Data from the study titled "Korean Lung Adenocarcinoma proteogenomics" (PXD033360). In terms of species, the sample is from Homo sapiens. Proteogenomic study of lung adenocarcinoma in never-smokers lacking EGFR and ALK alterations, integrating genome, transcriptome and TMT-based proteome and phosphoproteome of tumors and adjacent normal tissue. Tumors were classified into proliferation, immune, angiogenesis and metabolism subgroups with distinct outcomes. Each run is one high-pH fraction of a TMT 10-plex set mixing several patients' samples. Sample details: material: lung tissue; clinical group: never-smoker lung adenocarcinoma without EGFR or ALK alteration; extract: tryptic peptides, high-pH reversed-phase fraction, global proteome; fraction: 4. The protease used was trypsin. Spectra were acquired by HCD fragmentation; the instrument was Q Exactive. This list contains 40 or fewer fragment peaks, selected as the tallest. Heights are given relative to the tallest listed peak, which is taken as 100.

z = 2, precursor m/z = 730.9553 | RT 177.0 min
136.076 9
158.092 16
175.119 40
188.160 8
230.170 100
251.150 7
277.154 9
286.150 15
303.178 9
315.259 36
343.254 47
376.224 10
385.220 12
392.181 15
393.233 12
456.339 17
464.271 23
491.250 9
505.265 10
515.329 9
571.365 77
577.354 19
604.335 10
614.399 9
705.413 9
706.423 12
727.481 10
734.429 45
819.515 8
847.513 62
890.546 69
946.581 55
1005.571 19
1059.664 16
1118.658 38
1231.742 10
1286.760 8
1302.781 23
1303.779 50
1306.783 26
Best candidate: (tmt)-LLDYLVIVGAR (confidence 99%)
Formula: C66[13C]4H118N15[15N]O17
Precursor error: -0.3 ppm
Intensity explained: 78%
Cleavages seen: 9 of 10
Protein: MAP kinase-activating death domain protein (MADD, Q8WXG6)
Species: Homo sapiens
Measured neutral mass: 1459.896 Da
Order taken from the database: G9-A10
Peak annotations: 175.119 y_1 | 303.178 y_3 | 515.329 y_5 | 614.399 y_6 | 727.481 y_7 | 890.546 y_8 | 1005.571 y_9 | 1118.658 y_10 | 343.254 b_1 | 456.339 b_2 | 571.365 b_3 | 734.429 b_4 | 847.513 b_5 | 946.581 b_6 | 1059.664 b_7 | 158.092 y_1-NH3 | 286.150 y_3-NH3 | 385.220 y_4-NH3 | 315.259 a_1 | 819.515 a_5 | 277.154 internal YL | 376.224 internal YLV | 392.181 internal LDY | 491.250 internal DYLV | 505.265 internal LDYL | 136.076 Y immonium | 230.170 tag ion